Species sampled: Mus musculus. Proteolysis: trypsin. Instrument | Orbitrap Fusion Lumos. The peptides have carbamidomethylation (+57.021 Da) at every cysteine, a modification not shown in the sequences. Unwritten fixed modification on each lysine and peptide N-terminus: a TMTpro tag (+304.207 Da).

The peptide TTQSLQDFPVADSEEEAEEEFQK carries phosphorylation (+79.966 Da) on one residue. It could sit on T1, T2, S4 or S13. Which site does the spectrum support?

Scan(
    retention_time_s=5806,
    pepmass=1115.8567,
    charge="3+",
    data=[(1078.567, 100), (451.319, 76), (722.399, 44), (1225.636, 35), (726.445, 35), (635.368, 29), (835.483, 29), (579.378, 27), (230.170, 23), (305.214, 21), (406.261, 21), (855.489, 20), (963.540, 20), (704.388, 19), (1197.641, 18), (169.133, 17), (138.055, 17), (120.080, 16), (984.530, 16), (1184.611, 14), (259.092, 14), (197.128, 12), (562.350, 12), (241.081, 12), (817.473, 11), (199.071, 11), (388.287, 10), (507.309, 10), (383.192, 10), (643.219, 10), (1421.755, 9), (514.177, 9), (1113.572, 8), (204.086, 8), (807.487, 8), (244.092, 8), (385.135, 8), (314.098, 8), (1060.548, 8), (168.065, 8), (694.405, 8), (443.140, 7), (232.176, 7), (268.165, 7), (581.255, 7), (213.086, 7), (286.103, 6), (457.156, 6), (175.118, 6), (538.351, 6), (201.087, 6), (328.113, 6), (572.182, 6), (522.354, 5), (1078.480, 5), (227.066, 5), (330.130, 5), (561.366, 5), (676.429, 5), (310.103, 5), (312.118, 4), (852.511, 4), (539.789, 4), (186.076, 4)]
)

With the modification at S13, the peptide reads TTQSLQDFPVADS(+79.97)EEEAEEEFQK. With the modification on S13 there is a fit to b4 at 722.399, b7 at 1078.567 and b8 at 1225.636; with it on S4 there is not. The observation of b4 at 722.399, b7 at 1078.567 and b8 at 1225.636 is consistent with S13 and inconsistent with T2. On the basis of b4 at 722.399, b7 at 1078.567 and b8 at 1225.636, the site that fits is S13, not T1.

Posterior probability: 99%
What each peak is: y1 = 451.319, y2 = 579.378, y3 = 726.445, y4 = 855.489, y5 = 984.530, y6 = 1113.572, y7 = 1184.611, b1 = 406.261, b2 = 507.309, b3 = 635.368, b4 = 722.399, b5 = 835.483, b6 = 963.540, b7 = 1078.567, b8 = 1225.636, b10 = 1421.755, y2-H2O = 561.366, y2-NH3 = 562.350, b4-H2O = 704.388, b5-H2O = 817.473, b7-H2O = 1060.548, a4 = 694.405, a5 = 807.487, a8 = 1197.641, int PV-CO = 169.133, int PV = 197.128, int EA = 201.087, int EE-H2O = 241.081, int QD = 244.092, int EE = 259.092, int PVA = 268.165, int EEA-H2O = 312.118, int EEA = 330.130, int PVAD = 383.192, imm(F) = 120.080, intact tag = 305.214